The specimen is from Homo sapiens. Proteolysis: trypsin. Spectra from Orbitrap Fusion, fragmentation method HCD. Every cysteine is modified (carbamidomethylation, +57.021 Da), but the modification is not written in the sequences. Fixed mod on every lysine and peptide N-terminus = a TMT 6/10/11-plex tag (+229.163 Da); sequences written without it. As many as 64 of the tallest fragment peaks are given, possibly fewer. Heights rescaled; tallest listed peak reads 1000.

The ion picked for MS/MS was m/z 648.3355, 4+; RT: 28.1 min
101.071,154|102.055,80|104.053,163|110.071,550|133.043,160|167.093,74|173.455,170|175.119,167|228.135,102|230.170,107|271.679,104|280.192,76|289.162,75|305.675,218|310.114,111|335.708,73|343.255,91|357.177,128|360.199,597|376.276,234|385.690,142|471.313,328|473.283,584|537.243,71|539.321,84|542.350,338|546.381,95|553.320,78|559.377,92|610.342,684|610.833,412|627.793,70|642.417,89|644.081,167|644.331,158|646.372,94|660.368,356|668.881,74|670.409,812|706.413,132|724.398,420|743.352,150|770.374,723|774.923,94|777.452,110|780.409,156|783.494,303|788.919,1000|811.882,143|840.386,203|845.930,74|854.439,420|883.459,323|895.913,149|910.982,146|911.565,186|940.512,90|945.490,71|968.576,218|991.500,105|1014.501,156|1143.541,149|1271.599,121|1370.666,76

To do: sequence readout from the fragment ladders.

The precursor is at m/z 648.3355, its charge is 4+, and its neutral mass is 2589.313 Da.

Series: y; read from: C-terminus; start: water plus a proton (19.018):
y1 175.119: +156.101 = R
y2 289.162: +114.043 = N
y3 360.199: +71.037 = A
y4 473.283: +113.084 = L/I
y5 610.342: +137.059 = H
y6 770.374: +160.032 = C(+57.02)
y7 883.459: +113.085 = L/I
y8 1014.501: +131.042 = M
y9 1143.541: +129.040 = E
y10 1271.599: +128.058 = Q
y11 1370.666: +99.067 = V
What is left from the last y ion to MH+: 1219.65 = unidentified residues

b-ion ladder, read starting at the N-terminus, from a single proton (1.007):
b1 343.255: +342.248 = L/I with the terminal +229.16
b2 471.313: +128.058 = Q
b3 542.350: +71.037 = A
b4 670.409: +128.059 = Q
b5 783.494: +113.085 = L/I
b7 968.576: +185.082 = a mass that would fit A + N, or G + Q

Given the precursor mass, the b ion at 968.576 and the y ion at 1370.666 break bonds that are 252.09 apart: a mass that would fit D + H

Reading, N- to C-terminus: LQAQL[gap 185.082][gap 252.09]VQEMLCHLANR (unresolved stretches are given as masses). I and L are not distinguished.

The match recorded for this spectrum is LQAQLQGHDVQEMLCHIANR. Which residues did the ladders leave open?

The gap of 185.082 is QG, calculated 185.080.
The gap of 252.09 is HD, calculated 252.086.
Total: 2589.311 Da calculated, 2589.313 Da from the precursor.

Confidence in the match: 99%
Explained peaks: 101.071 (immonium Q); 102.055 (immonium E); 104.053 (immonium M); 110.071 (immonium H); 133.043 (immonium C(cam)); 175.119 (y1); 228.135 (internal-VQ); 230.170 (tag ion); 289.162 (y2); 305.675 (y5²⁺); 310.114 (internal-GHD); 343.255 (b1); 357.177 (internal-VQE); 360.199 (y3); 385.690 (y6²⁺); 471.313 (b2); 473.283 (y4); 542.350 (b3); 553.320 (b8²⁺); 610.342 (y5); 610.833 (b9²⁺); 627.793 (y10-NH3²⁺); 642.417 (a4); 644.081 (parent-NH3⁴⁺); 644.331 (parent-NH3⁴⁺ M+1); 660.368 (b10²⁺); 670.409 (b4); 724.398 (b11²⁺); 743.352 (y12²⁺); 770.374 (y6); 780.409 (b12-NH3²⁺); 783.494 (b5); 788.919 (b12²⁺); 811.882 (y13²⁺); 840.386 (y14²⁺); 845.930 (b13-NH3²⁺); 854.439 (b13²⁺); 883.459 (y7); 895.913 (y15-NH3²⁺); 910.982 (b14²⁺); 968.576 (b7); 1014.501 (y8); 1143.541 (y9); 1271.599 (y10); 1370.666 (y11)